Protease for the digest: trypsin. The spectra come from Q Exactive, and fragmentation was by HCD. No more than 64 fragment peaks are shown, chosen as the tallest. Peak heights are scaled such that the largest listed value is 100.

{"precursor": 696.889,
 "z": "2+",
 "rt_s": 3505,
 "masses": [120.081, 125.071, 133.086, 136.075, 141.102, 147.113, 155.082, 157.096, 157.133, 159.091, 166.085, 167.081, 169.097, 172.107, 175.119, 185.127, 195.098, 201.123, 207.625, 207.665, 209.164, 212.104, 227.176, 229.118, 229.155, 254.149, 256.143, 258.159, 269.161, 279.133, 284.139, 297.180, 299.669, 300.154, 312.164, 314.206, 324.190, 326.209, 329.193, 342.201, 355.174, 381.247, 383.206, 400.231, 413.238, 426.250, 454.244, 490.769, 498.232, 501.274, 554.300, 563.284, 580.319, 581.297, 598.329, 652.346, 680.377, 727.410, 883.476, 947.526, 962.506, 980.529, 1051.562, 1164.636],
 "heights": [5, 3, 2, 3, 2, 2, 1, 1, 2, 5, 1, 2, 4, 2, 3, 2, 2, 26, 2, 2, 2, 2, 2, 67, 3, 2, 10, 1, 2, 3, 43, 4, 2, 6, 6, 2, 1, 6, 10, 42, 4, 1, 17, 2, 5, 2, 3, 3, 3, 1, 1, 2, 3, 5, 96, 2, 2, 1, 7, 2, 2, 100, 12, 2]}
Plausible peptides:
- DLLAPWVPTAPGR | very strong, 99%
Formula: C65H101N17O17
Calculated monoisotopic mass: 1391.7561 Da
Backbone bonds with an ion: 9 of 12
Neutral mass: 1391.763 Da
Order not shown by the fragments: D1-L2, W6-V7, P11-G12
Explained peaks: y1 (175.119) | y3 (329.193) | y4 (400.231) | y5 (501.274) | y6 (598.329) | y6++ (299.669) | y8 (883.476) | y9 (980.529) | y9++ (490.769) | y10 (1051.562) | b2 (229.118) | b3 (342.201) | b4 (413.238) | y3-NH3 (312.164) | y4-NH3 (383.206) | y6-H2O (580.319) | y6-NH3 (581.297) | y7-NH3 (680.377) | b3-H2O (324.190) | a2 (201.123) | a3 (314.206) | AP-CO internal (141.102) | PG internal (155.082) | LA-CO internal (157.133) | AP internal (169.097) | LA internal (185.127) | LL internal (227.176) | PW-CO internal (256.143) | PW internal (284.139) | APW internal (355.174) | APWV internal (454.244) | PWVPTA internal (652.346) | imm. W (159.091)